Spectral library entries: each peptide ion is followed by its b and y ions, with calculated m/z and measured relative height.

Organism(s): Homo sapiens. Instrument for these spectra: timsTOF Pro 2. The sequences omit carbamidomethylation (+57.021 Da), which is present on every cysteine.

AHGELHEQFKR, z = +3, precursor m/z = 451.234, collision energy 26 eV
395.167 ... 95% [b(4)]
422.725 ... 73% [y(6)^2]
508.251 ... 59% [b(5)]
572.299 ... 86% [y(9)^2]
578.341 ... 66% [y(4)]
707.383 ... 100% [y(5)]
844.442 ... 94% [y(6)]

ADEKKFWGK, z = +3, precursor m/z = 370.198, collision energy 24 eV
333.192 ... 41% [y(5)^2]
390.214 ... 100% [y(3)]
461.761 ... 42% [y(7)^2]
519.274 ... 53% [y(8)^2]
537.282 ... 60% [y(4)]
572.304 ... 15% [b(5)]
665.377 ... 51% [y(5)]
793.472 ... 49% [y(6)]
922.515 ... 21% [y(7)]

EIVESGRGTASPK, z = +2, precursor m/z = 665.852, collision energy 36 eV
243.134 ... 25% [b(2)]
244.166 ... 100% [y(2)]
503.282 ... 82% [y(5)]
560.304 ... 55% [y(6)]
860.458 ... 34% [y(9)]
989.501 ... 27% [y(10)]
1000.506 ... 59% [b(10)]
1087.538 ... 16% [b(11)]
1088.569 ... 50% [y(11)]
1184.591 ... 33% [b(12)]

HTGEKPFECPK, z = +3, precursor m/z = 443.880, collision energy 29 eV
296.135 ... 78% [b(3)]
404.196 ... 50% [y(3)]
425.178 ... 55% [b(4)]
533.239 ... 26% [y(4)]
553.273 ... 37% [b(5)]
680.307 ... 100% [y(5)]
777.360 ... 46% [y(6)]
905.455 ... 21% [y(7)]

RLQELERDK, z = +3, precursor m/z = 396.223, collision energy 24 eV
262.140 ... 34% [y(2)]
270.192 ... 18% [b(2)]
330.687 ... 27% [y(5)^2]
385.214 ... 37% [b(6)^2]
398.251 ... 36% [b(3)]
418.241 ... 23% [y(3)]
463.264 ... 19% [b(7)^2]
520.778 ... 35% [b(8)^2]
527.294 ... 45% [b(4)]
547.283 ... 100% [y(4)]
640.378 ... 52% [b(5)]
660.367 ... 87% [y(5)]
769.420 ... 21% [b(6)]
789.410 ... 29% [y(6)]
917.469 ... 11% [y(7)]
1030.553 ... 3% [y(8)]

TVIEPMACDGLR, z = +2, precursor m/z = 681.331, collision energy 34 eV
201.123 ... 8% [b(2)]
314.207 ... 26% [b(3)]
345.224 ... 11% [y(3)]
443.250 ... 10% [b(4)]
460.251 ... 11% [y(4)]
620.282 ... 10% [y(5)]
691.319 ... 16% [y(6)]
822.360 ... 13% [y(7)]
919.412 ... 100% [y(8)]
1048.455 ... 16% [y(9)]
1161.539 ... 19% [y(10)]

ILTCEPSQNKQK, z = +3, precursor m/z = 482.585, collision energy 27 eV
403.266 ... 9% [y(3)]
415.230 ... 88% [y(7)^2]
517.309 ... 12% [y(4)]
559.767 ... 64% [y(9)^2]
610.290 ... 68% [y(10)^2]
645.368 ... 19% [y(5)]
666.832 ... 64% [y(11)^2]
732.400 ... 40% [y(6)]
829.453 ... 100% [y(7)]
958.495 ... 18% [y(8)]
1118.526 ... 71% [y(9)]
1219.574 ... 57% [y(10)]